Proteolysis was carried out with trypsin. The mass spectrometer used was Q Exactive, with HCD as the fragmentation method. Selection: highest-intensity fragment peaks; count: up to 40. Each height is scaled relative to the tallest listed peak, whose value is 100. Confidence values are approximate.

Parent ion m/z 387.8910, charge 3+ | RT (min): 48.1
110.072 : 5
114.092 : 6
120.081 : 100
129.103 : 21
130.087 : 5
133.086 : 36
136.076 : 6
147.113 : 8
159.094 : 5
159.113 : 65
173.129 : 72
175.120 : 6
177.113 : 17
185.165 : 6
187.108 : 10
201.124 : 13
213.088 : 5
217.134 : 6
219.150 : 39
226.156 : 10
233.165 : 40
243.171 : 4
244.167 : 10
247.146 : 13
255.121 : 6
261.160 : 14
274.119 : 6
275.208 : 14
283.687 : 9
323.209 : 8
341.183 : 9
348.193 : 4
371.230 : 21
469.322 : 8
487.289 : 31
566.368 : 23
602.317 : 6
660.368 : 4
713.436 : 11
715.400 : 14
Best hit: SLFVIDPN(deam)KK, probability 0.98
PTMs: deamidation on N8; Elemental formula: C54H88N12O16; Monoisotopic mass: 1160.6441 Da; Mass error: +6.1 ppm; Matched intensity: 44%; Bonds covered: 7 of 9; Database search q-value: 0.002; Order not shown by the fragments: S1-L2, P7-N8
Annotated peaks:
147.113: y1
275.208: y2
487.289: y4
602.317: y5
715.400: y6
201.124: b2
348.193: b3
129.103: y1-H2O
130.087: y1-NH3
187.108: y3-NH3^2
173.129: a2
341.183: internal-PN(deam)K
120.081: F immonium